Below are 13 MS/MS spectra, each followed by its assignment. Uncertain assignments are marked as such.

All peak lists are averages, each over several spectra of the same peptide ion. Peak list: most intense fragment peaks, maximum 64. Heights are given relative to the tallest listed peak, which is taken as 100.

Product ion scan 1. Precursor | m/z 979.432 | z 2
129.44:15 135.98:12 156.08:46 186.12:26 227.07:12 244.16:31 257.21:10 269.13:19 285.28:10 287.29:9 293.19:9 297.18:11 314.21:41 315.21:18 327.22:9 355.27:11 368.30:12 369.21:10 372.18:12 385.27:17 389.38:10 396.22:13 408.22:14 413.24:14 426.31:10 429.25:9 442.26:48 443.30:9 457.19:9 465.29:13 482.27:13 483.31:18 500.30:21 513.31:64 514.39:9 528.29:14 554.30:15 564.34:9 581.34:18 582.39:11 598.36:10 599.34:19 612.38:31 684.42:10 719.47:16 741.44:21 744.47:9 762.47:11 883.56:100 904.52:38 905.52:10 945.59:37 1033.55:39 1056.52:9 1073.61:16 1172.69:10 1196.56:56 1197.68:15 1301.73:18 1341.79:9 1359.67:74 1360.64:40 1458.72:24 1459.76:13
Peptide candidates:
1) ADGAGQVYYEYEVAGASAH, near certain, 99%
Fragment matches: 1359.67 y12, 513.31 y6, 1196.56 y11, 442.26 y5, 156.08 y1, 314.21 y3, 1360.64 y12 M+1, 1033.55 y10, 904.52 y9, 244.16 b3, 612.38 y7, 1458.72 y13, 741.44 y8, 500.30 b6, 599.34 b7, 483.31 b6-17, 581.34 b7-18, 315.21 b4, 385.27 y4, 1197.68 y11 M+1, 482.27 b6-18, 1459.76 y13 M+1, 227.07 y2, 372.18 b5, 762.47 b8, 297.18 b4-18, 905.52 y9 M+1, 514.39 y6 M+1, 287.29 a4, 744.47 b8-18, 443.30 y5 M+1

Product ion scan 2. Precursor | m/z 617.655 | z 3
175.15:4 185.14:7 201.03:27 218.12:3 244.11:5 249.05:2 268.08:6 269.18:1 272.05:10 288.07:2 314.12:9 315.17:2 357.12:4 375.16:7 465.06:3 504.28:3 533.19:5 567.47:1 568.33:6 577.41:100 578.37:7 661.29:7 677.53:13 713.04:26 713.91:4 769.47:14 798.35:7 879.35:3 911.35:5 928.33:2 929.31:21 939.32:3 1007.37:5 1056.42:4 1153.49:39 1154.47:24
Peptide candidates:
1) EAILASIPEEHKEEGAK, near certain, 99%
Fragment matches: 577.41 y10^2+, 1153.49 y10, 201.03 b2, 713.04 y13^2+, 1154.47 y10 M+1, 769.47 y14^2+, 677.53 y12^2+, 314.12 b3, 798.35 y7, 661.29 y6, 533.19 y5, 1056.42 y9, 218.12 y2

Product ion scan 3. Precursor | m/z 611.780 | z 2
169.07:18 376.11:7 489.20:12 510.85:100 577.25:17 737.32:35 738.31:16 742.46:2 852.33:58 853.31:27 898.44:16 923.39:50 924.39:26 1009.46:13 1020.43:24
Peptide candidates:
1) DSPADC[Carbamidomethyl]LAFAR, near certain, 99%
Taxon: Zea mays
Fragment matches: 510.85 y9^2+, 852.33 y7, 923.39 y8, 737.32 y6, 853.31 y7 M+1, 924.39 y8 M+1, 1020.43 y9, 577.25 y5, 738.31 y6 M+1, 376.11 y3-17

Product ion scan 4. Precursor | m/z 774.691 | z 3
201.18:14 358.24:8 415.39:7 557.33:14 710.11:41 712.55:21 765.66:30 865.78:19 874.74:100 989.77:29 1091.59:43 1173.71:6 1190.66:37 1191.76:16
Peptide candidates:
1) ASEGTEAEEEVVENHHTAGGLR, very likely, 90%
Fragment matches: 874.74 y16^2+ or b16^2+, 1091.59 y10, 710.11 y13^2+, 1190.66 y11, 765.66 y14-18^2+, 989.77 y18^2+ or b19^2+, 1191.76 y11 M+1, 557.33 y6-17 or b6-18, 1173.71 y11-17

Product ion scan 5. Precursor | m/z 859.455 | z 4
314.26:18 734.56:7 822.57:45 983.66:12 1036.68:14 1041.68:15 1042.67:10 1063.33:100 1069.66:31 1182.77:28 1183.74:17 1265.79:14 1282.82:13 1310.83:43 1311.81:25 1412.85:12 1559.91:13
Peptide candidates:
1) APTPRPPPPASLQPESPGVFFSAAAAAAPLGTAHR, toss-up, 60%
2) something else, toss-up, 40%
Fragment matches: 1063.33 y22^2+, 822.57 y8, 1310.83 b13, 1069.66 b11, 1182.77 b12, 1311.81 b13 M+1, 1041.68 a11, 1282.82 a13, 734.56 y7-17

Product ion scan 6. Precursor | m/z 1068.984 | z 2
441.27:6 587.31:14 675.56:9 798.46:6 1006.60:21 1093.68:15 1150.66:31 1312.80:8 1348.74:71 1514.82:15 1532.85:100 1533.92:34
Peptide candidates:
1) DLDTC[Carbamidomethyl]PSPTGSSSPIDSATTK, very likely, 90%
Fragment matches: 1532.85 y16, 1348.74 y14, 1533.92 y16 M+1, 1150.66 y12, 1006.60 y10, 1093.68 y11, 1514.82 y16-18, 587.31 b5-18

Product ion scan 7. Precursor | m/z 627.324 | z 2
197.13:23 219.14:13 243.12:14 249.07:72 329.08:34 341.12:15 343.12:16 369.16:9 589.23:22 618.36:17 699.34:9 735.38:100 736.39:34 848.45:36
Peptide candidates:
1) EFEIFVGGLDK, toss-up, 60%
2) something else, toss-up, 40%
Fragment matches: 735.38 y7, 249.07 a2, 848.45 y8, 736.39 y7 M+1, 618.36 parent-18^2+

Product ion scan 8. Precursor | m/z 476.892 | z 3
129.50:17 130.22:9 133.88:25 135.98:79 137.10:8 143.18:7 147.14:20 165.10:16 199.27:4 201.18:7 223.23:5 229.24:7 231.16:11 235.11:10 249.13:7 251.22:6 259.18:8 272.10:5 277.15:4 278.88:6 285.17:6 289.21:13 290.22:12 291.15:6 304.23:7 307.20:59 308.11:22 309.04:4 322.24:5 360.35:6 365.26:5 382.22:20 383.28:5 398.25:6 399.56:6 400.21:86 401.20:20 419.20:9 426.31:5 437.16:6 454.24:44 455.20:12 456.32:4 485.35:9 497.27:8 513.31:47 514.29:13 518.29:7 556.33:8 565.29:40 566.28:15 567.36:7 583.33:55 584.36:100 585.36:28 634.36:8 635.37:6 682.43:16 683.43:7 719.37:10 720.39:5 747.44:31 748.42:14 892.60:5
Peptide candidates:
1) DFHIAYVEFC[Carbamidomethyl]K, near certain, 99%
Fragment matches: 584.36 b5, 400.21 b3, 135.98 imm Y, 307.20 y2, 583.33 y4, 513.31 b4, 454.24 y3, 565.29 y4-18, 747.44 b6, 585.36 b5 M+1, 147.14 y1, 382.22 b3-18, 401.20 b3 M+1, 682.43 y5, 748.42 b6 M+1, 289.21 y2-18, 514.29 b4 M+1, 455.20 y3 M+1, 235.11 a2, 130.22 y1-17, 485.35 a4, 683.43 y5 M+1, 383.28 b3-18 M+1, 365.26 b6-18^2+

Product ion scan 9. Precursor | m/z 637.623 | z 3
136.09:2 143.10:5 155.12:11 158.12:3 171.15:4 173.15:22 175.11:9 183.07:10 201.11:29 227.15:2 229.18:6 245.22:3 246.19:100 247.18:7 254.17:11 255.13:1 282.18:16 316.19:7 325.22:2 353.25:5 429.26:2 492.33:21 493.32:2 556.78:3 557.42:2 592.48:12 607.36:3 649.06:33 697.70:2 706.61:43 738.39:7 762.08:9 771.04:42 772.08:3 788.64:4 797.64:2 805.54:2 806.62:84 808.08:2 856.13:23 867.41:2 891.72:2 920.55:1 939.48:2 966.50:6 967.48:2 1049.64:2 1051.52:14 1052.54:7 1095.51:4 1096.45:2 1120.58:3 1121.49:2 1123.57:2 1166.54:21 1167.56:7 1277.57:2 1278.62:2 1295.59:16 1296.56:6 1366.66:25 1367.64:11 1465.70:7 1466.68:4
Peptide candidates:
1) EAVAEDLAEGYRDMDAR, near certain, 99%
Fragment matches: 246.19 y2, 806.62 y14^2+, 706.61 y12^2+, 771.04 y13^2+, 649.06 y11^2+, 201.11 b2, 856.13 y15^2+, 173.15 a2, 1166.54 y10-17, 492.33 y4 or y8^2+, 282.18 b3-18, 592.48 y10^2+, 183.07 b2-18, 175.11 y1, 762.08 y13-18^2+, 1167.56 y10-17 M+1, 229.18 y2-17, 966.50 y8-17, 353.25 b4-18, 1095.51 y9-17, 158.12 y1-17, 556.78 y9^2+, 607.36 y5, 891.72 y16^2+, 1096.45 y9-17 M+1, 136.09 imm Y

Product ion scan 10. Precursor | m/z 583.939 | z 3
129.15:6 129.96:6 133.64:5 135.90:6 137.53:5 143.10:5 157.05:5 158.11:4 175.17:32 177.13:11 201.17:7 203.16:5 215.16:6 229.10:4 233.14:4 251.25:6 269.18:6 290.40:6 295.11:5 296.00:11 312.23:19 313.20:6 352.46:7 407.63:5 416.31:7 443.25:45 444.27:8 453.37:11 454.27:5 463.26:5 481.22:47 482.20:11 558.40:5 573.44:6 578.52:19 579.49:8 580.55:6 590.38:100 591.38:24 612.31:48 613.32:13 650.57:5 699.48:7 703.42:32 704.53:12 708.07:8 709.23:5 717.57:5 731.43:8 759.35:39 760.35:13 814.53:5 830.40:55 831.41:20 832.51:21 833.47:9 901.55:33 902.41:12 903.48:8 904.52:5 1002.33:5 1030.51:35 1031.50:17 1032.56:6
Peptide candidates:
1) C[Carbamidomethyl]LSHMFAAEIFMHR, near certain, 99%
Fragment matches: 590.38 y4, 443.25 y3, 703.42 y5, 175.17 y1, 591.38 y4 M+1, 832.51 y6, 312.23 y2, 704.53 y5 M+1, 296.00 y4^2+ or y7-18^3+, 833.47 y6 M+1, 444.27 y3 M+1, 814.53 y6-18

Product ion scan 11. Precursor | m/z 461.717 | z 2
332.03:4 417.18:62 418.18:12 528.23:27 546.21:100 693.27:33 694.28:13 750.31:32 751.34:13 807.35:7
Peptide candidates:
1) DGGFEIER, near certain, 99%
Fragment matches: 546.21 y4, 417.18 y3, 693.27 y5, 750.31 y6, 528.23 y4-18, 694.28 y5 M+1, 751.34 y6 M+1, 418.18 y3 M+1, 807.35 y7

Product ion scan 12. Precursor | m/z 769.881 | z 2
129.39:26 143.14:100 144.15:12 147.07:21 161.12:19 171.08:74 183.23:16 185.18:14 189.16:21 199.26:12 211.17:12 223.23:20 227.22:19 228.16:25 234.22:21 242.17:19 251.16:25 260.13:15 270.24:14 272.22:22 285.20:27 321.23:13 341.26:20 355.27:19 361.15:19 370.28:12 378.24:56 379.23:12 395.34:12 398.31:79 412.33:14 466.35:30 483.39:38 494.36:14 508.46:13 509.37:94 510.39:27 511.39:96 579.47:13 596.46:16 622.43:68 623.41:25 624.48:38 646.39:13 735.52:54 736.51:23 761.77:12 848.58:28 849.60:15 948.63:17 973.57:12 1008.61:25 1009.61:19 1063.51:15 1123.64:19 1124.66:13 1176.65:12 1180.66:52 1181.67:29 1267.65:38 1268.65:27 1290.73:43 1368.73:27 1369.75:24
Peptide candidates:
1) AVTSGDC[Carbamidomethyl]LLIMGSSK, near certain, 99%
Fragment matches: 143.14 a2, 509.37 y5, 398.31 b5-18, 171.08 b2, 622.43 y6, 378.24 y4, 735.52 y7, 1180.66 y11, 1267.65 y12, 1181.67 y11 M+1, 848.58 y8, 1368.73 y13, 510.39 y5 M+1, 1268.65 y12 M+1, 623.41 y6 M+1, 1008.61 y9, 1369.75 y13 M+1, 736.51 y7 M+1, 272.22 b3, 147.07 y1, 234.22 y2, 341.26 b4-18, 1009.61 y9 M+1, 1123.64 y10, 849.60 y8 M+1, 321.23 y3, 1124.66 y10 M+1, 379.23 y4 M+1

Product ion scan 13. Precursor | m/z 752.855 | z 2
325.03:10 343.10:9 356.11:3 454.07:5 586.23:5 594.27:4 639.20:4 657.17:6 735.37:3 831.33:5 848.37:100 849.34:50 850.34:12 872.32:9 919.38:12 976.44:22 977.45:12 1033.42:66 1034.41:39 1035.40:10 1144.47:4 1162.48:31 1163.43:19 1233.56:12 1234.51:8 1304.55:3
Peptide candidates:
1) EAAAEGGAPSAGPTYR, very likely, 90%
Fragment matches: 848.37 y8, 1033.42 y11, 849.34 y8 M+1, 1034.41 y11 M+1, 1162.48 y12, 976.44 y10, 1163.43 y12 M+1, 977.45 y10 M+1, 1233.56 y13, 919.38 y9, 325.03 b4-18, 343.10 b4, 1234.51 y13 M+1, 657.17 b8, 831.33 y8-17, 454.07 b5-18, 586.23 b7, 1144.47 y12-18, 639.20 b8-18, 1304.55 y14

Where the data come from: Sample from Zea mays. Acquired with HCD fragmentation. MS2 resolution: low (0.5 m/z tolerance).